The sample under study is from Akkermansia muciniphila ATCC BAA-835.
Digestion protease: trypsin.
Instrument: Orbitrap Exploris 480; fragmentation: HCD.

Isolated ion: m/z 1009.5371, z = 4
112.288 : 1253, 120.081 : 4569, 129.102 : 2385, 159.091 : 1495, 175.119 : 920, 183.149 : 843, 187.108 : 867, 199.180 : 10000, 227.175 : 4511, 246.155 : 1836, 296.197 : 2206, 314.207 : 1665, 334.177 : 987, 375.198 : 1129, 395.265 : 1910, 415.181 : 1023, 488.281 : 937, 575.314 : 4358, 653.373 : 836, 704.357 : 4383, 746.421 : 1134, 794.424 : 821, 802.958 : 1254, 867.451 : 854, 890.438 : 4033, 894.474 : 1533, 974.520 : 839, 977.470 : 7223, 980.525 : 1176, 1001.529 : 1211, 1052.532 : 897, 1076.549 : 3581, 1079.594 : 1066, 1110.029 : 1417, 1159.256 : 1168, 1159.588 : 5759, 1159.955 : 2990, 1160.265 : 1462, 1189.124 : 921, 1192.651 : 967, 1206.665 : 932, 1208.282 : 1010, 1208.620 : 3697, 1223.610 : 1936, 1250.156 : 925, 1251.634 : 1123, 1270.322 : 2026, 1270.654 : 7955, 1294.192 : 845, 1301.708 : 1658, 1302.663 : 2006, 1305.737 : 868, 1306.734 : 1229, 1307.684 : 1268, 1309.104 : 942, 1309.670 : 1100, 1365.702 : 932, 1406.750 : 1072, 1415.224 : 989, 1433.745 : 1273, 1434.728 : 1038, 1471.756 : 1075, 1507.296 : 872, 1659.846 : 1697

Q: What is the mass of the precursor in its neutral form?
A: The m/z less the proton mass (1.00728), all multiplied by 4, is 4034.119 Da.

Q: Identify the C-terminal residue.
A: R, arginine.

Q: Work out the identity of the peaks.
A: 175.119 y1, 246.155 y2, 375.198 y3, 488.281 y4, 575.314 y5, 704.357 y6, 890.438 y7, 977.470 y8, 1076.549 y9, 1223.610 y10, 1433.745 y12, 1659.846 y14, 894.474 y15^2, 1052.532 y18^2, 1110.029 y19^2, 1159.588 y20^2, 1251.634 y22^2, 1365.702 y24^2, 1415.224 y25^2, 1471.756 y26^2, 1507.296 y27^2, 1159.256 y31^3, 1208.282 y32^3, 1270.322 y34^3, 227.175 b2, 314.207 b3, 1206.665 b11, 1305.737 b12, 653.373 b12^2, 802.958 b15^2, 1301.708 b24^2, 1406.750 b26^2, 296.197 b3-18, 395.265 b4-18, 199.180 a2, 187.108 int. SV, 334.177 int. SVF, 120.081 Imm-F, 159.091 Imm-W, 1208.620 y32^3 isotope, 1270.654 y34^3 isotope, 1306.734 b12 isotope

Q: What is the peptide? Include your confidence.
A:
1. IISVFPDLHAIVLDALVDNSDKPEPIFVSWESLEAR: confident, 99%

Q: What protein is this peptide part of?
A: GreA/GreB family elongation factor (Amuc_0531, B2UNZ9), residues 434 to 469.

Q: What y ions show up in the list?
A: y1, y2, y3, y4, y5, y6, y7, y8, y9, y10, y12, y14, y15, y18, y19, y20, y22, y24, y25, y26, y27, y31, y32 and y34.

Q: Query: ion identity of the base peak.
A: m/z 199.180 is identified as a2, representing the first 2 residues (II), charge 1+, minus CO.

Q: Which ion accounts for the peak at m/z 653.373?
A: The ion at m/z 653.373 is b12^2, corresponding to the first 12 residues (IISVFPDLHAIV), charge 2+.